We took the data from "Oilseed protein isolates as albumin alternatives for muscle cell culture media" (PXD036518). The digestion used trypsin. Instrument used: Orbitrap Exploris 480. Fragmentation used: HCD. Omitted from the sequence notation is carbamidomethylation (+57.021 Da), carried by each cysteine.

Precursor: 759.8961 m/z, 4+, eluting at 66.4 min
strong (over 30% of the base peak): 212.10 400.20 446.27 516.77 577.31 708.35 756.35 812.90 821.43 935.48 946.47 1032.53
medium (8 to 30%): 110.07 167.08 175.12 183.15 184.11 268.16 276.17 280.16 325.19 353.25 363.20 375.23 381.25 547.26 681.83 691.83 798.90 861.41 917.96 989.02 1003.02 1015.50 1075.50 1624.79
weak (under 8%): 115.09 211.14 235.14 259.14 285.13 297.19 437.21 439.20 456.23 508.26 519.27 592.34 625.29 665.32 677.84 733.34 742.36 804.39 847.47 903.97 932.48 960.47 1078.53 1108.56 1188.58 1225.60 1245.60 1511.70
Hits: {"VYHFWQVDLGHELPIGLPNIMMAVTR": "99%"}
PTMs: none
Formula: C141H214N36O35S2
Theoretical neutral mass: 3035.5514 Da
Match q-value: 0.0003
Order not fixed by the main ion series: V1-H3, Q6-V7, P14-I15
Fragment matches: 110.07: imm H, 175.12: y1, 183.15: int LP-CO, 184.11: int PN-CO, 211.14: int LP, 212.10: int PN, 235.14: a2, 259.14: y2-NH3, 268.16: int PIG, 276.17: y2, 285.13: int HF, 325.19: int LPN, 375.23: y3, 381.25: int LPIG, 400.20: b3, 437.21: int LGHE, 446.27: y4, 456.23: int PNIM, 508.26: y9-NH3++, 516.77: y9++, 519.27: a4, 547.26: b4, 577.31: y5, 592.34: int PIGLPN, 691.83: b11++, 708.35: y6, 733.34: b5, 756.35: b12++, 804.39: b13-NH3++, 812.90: b13++, 821.43: y7, 917.96: b15++, 932.48: a7, 935.48: y8, 946.47: b16++, 960.47: b7, 1003.02: b17++, 1015.50: y9-NH3, 1032.53: y9, 1075.50: b8, 1108.56: b19++, 1188.58: b9, 1245.60: b10, 1511.70: b12, 1624.79: b13